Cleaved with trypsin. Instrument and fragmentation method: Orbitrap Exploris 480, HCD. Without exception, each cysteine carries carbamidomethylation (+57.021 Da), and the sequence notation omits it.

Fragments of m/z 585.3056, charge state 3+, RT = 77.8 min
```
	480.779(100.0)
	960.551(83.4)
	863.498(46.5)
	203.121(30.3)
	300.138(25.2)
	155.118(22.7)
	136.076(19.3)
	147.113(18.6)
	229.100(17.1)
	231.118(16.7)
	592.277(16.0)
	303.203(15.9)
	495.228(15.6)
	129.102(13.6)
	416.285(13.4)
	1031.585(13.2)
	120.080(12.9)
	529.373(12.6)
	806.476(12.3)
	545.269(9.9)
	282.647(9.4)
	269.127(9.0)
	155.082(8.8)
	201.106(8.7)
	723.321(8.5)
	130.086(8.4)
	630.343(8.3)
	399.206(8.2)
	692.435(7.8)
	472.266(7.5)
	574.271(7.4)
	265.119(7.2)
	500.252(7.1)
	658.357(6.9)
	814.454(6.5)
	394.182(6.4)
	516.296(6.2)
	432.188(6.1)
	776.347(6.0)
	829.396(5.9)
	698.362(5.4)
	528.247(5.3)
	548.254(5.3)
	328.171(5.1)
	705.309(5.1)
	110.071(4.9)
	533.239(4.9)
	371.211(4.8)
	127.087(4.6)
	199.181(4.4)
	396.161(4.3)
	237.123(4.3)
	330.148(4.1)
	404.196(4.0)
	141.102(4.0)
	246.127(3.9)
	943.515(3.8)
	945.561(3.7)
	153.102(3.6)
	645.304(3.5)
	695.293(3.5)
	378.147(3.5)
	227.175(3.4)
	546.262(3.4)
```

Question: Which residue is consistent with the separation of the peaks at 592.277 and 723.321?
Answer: A residue mass of 131.040, that of methionine (M), matches the observed gap of 131.044.

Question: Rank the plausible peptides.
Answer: VMYTPMAPGNYLIGVK
Certainty: 0.99

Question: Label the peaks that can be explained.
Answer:
480.779 → y9^2
960.551 → y9
863.498 → y8
203.121 → a2
300.138 → int PMA
136.076 → immonium Y
147.113 → y1
229.100 → int PM
231.118 → b2
592.277 → b5
303.203 → y3
495.228 → b4
129.102 → y1-H2O
416.285 → y4
1031.585 → y10
529.373 → y5
806.476 → y7
545.269 → int PGNYL
155.082 → int PG
201.106 → int PM-CO
723.321 → b6
130.086 → y1-NH3
630.343 → y12^2
692.435 → y6
472.266 → y9-NH3^2
574.271 → b5-H2O
265.119 → int YT
658.357 → int PGNYLI
394.182 → b3
516.296 → y10^2
432.188 → int PGNY
776.347 → b7-H2O
705.309 → b6-H2O
127.087 → int PG-CO
199.181 → int LI-CO
396.161 → int MYT
237.123 → int YT-CO
330.148 → int TPM
943.515 → y9-NH3
378.147 → int MYT-H2O
227.175 → int LI

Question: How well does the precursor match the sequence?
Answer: Theoretical m/z = 585.3054, thus error = +0.4 ppm.

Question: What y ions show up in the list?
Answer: y1, y3, y4, y5, y6, y7, y8, y9, y10 and y12.

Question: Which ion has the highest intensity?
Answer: It is y9^2 at m/z 480.779: the last 9 residues (PGNYLIGVK), charge 2+.